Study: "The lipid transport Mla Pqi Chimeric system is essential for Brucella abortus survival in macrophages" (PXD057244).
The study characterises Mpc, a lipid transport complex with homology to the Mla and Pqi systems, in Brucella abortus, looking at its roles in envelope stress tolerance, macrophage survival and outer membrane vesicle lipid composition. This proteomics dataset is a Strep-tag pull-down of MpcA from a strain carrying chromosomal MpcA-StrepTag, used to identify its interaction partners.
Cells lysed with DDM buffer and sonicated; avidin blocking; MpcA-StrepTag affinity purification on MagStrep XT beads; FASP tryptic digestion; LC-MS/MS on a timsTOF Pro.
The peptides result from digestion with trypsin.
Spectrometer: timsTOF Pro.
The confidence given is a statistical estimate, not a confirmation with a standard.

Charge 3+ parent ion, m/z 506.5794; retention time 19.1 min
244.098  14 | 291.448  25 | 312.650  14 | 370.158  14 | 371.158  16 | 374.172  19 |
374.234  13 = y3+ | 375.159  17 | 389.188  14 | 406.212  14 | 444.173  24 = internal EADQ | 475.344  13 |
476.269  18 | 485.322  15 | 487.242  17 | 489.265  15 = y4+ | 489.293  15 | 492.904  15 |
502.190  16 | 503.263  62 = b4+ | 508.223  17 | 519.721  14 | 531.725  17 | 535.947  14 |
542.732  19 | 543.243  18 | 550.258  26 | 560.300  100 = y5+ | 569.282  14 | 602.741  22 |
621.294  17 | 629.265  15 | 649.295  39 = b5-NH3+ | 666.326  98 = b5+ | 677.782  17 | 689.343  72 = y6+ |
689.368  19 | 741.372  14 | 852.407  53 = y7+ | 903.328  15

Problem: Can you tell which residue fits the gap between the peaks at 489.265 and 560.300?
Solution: A difference of 71.035 is observed; it matches alanine (A), residue mass 71.037.

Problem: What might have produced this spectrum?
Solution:
1) KNPYYYEADQVK, very strong, 99%

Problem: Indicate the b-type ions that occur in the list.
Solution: b4 and b5.

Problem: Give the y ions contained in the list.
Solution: y3, y4, y5, y6 and y7.

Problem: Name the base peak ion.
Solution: That's y5+ at m/z 560.300, in other words the last 5 residues (ADQVK), charge 1+.